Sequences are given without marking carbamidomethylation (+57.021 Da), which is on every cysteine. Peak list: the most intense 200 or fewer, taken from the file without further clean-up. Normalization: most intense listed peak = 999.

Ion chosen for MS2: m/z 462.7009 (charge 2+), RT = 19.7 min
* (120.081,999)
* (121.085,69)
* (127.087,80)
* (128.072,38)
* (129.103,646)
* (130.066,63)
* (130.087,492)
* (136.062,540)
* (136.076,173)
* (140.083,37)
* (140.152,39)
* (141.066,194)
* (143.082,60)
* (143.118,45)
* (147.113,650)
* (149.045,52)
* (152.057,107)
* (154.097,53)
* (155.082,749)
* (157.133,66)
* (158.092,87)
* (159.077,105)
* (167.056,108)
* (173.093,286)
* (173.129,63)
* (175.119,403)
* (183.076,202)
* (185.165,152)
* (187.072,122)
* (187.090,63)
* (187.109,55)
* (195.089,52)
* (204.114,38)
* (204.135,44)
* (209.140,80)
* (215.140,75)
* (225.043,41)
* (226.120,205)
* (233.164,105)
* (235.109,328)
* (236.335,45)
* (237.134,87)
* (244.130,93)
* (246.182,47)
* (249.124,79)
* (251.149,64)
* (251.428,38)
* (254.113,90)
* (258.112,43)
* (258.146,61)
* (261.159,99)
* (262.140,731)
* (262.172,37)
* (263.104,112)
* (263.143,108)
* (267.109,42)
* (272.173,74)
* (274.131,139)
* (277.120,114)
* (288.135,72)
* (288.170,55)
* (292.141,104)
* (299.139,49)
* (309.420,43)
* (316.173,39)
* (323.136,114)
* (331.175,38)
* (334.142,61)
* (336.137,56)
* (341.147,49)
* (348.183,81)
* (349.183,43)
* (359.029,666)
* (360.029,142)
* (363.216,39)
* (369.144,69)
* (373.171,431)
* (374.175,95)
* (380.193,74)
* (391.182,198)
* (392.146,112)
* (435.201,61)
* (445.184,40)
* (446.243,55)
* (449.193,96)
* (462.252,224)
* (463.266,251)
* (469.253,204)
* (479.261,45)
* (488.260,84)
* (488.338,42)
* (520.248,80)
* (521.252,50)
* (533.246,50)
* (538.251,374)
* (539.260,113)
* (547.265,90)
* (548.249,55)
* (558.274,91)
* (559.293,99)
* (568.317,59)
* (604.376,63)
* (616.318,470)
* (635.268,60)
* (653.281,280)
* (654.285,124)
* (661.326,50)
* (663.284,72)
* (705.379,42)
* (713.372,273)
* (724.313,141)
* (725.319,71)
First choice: EAADFEDK
Confidence: 99%
Mass error: +0.0 ppm
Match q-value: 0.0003
Protein: Tol-Pal system protein TolQ (tolQ, B4ESS1)
Protein's organism: Proteus mirabilis
Neutral mass: 923.387 Da
Residues the ladder does not order: E1-A2
Labelled peaks: 120.081 imm. F; 262.140 y2; 147.113 y1; 129.103 y1-H2O; 130.087 y1-NH3; 373.171 y3-H2O; 538.251 y4; 173.093 a2; 653.281 y5; 183.076 b2-H2O; 391.182 y3; 724.313 y6; 654.285 y5 iso1; 392.146 internal DFE; 263.143 y2 iso1; 374.175 y3-H2O iso1; 244.130 a3; 254.113 b3-H2O; 725.319 y6 iso1; 121.085 imm. F iso1; 369.144 b4-H2O; 334.142 internal ADF; 635.268 y5-H2O

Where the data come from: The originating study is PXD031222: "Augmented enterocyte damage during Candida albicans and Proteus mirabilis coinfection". The study covers Candida albicans and Proteus mirabilis HI4320. Sample conditions: strain: HI4320; medium: KBM cell culture medium; treatment: none (unconditioned medium); time: 5 h. Proteolysis: trypsin. MS instrument: Q Exactive HF.